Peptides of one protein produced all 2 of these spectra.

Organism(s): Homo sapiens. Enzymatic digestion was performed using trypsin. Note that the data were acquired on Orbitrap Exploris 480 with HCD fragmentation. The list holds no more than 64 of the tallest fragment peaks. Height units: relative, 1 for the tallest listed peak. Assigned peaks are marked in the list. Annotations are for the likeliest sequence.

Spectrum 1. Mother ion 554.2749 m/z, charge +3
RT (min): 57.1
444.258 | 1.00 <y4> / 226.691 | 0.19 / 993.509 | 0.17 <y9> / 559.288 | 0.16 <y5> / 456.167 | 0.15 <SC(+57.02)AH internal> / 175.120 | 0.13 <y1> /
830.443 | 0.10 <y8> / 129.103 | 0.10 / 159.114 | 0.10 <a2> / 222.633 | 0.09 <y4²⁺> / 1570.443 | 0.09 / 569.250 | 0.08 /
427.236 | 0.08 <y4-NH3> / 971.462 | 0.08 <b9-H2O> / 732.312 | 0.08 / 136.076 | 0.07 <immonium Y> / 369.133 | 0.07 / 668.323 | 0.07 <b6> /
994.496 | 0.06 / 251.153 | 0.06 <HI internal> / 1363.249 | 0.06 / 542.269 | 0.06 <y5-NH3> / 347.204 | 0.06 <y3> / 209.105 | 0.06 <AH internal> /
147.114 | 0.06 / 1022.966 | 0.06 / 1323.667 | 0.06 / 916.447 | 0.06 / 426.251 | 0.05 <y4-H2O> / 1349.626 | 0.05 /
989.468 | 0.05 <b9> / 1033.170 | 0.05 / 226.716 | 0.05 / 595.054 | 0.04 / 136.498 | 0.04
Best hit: VSC(+57.02)AHIYSALDPTAR (prob. 99%)

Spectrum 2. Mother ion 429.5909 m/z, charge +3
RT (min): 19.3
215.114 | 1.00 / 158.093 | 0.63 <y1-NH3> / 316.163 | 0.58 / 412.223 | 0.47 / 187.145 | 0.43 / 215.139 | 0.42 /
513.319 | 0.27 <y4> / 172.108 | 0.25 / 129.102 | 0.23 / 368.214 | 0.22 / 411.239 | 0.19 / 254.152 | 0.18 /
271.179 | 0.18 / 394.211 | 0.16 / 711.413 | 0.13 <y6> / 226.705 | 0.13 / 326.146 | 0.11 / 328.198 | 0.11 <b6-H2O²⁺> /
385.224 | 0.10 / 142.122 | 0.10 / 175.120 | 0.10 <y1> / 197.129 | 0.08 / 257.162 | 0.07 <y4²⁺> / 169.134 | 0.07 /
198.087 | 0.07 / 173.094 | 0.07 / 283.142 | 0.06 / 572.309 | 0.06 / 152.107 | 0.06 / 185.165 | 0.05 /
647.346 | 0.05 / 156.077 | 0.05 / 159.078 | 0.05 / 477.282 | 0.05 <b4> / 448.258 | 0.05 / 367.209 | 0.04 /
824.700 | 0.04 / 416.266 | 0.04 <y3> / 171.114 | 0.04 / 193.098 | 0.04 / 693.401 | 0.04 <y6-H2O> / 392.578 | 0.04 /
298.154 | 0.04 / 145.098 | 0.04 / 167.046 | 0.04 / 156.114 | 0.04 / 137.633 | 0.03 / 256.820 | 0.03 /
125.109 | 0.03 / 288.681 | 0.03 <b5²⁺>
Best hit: KGYKVPTPIQR (prob. 99%)

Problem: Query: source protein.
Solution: ATP-dependent RNA helicase DDX54 (DDX54, Q8TDD1).

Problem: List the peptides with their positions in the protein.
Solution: KGYKVPTPIQR (114-124), VSCAHIYSALDPTAR (363-377).

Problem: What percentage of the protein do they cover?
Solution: The peptides include 26 of the 881 residues of the protein (3%).